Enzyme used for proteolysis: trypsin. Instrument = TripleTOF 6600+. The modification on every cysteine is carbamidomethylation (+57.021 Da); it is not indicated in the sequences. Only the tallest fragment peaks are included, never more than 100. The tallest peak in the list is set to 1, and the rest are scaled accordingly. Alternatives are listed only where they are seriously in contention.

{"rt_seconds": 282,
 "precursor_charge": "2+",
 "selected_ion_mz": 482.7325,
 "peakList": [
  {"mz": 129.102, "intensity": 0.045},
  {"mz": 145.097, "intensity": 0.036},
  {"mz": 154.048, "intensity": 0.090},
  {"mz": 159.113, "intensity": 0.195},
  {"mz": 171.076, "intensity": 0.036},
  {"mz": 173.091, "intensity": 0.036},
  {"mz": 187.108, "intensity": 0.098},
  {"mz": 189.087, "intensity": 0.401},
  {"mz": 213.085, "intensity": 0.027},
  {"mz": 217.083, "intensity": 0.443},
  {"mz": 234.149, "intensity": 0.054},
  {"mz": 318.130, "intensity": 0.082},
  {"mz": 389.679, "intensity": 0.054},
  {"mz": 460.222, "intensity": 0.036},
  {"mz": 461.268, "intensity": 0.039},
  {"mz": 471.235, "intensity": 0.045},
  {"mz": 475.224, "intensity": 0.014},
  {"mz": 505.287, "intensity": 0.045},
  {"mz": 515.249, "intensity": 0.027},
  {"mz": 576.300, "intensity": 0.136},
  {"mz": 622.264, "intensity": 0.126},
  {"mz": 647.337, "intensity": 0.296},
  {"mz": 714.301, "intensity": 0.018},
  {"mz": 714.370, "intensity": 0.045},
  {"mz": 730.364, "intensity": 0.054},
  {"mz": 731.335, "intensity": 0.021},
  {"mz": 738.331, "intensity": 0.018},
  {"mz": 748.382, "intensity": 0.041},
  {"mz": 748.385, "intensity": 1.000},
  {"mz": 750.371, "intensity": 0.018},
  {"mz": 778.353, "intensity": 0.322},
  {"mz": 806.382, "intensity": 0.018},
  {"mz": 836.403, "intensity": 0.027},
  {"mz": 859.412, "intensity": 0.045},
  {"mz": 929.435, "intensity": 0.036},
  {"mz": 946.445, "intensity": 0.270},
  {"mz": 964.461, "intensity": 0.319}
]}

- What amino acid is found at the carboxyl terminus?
  K = lysine.

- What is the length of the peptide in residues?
  9 residues long.

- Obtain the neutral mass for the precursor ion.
  The neutral mass is 963.450 Da, from (m/z − 1.00728) × 2.

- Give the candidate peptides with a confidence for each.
  SETADNLSK (confidence 0.99)

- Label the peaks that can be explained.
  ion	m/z
y1-H2O	129.102
int TA-CO	145.097
int TA	173.091
a2	189.087
b2	217.083
y2	234.149
b3	318.130
y4	461.268
y5	576.300
y6	647.337
b7-NH3	714.301
y7-H2O	730.364
b7	731.335
y7	748.385
y8-H2O	859.412
prec	964.461